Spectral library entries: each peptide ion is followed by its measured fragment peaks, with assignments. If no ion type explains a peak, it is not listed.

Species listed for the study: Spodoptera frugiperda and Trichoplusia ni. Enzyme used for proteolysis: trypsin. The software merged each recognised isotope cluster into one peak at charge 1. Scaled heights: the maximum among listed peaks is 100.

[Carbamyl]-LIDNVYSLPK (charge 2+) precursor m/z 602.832
[129.103,47] [a1]; [147.113,4] [y1]; [157.097,37] [b1]; [201.124,2] [int. SL]; [214.119,3] [int. NV]
[226.155,8] [y2-18]; [229.119,4] [int. ID]; [230.078,8] [int. DN]; [244.166,55] [y2]; [270.182,10] [b2]
[329.146,11] [int. DNV]; [343.161,10] [int. IDN]; [357.250,11] [y3]; [385.209,3] [b3]; [442.229,3] [int. IDNV]
[444.284,15] [y4]; [464.212,3] [int. NVYS]; [492.209,5] [int. DNVY]; [499.252,6] [b4]; [581.294,3] [b5-17]
[598.319,12] [b5]; [607.346,35] [y5]; [706.415,12] [y6]; [820.457,24] [y7]; [917.477,2] [y8-18]
[918.459,14] [y8-17]; [935.484,100] [y8]; [1031.547,5] [y9-17]; [1048.569,44] [y9]
ID confidence: 85%

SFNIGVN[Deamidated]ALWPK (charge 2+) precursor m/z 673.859
[120.081,8] [Imm-F]; [129.102,8] [y1-18]; [147.113,7] [y1]; [159.092,5] [Imm-W]; [200.139,20] [int. NI-28]
[207.113,62] [a2]; [228.134,6] [int. NI]; [235.109,35] [b2]; [244.166,51] [y2]; [349.148,30] [b3]
[430.245,26] [y3]; [486.231,5] [int. N[Deamidated]ALW]; [614.356,18] [y5]; [729.393,36] [y6]; [828.461,9] [y7]
[885.485,100] [y8]
ID confidence: 99%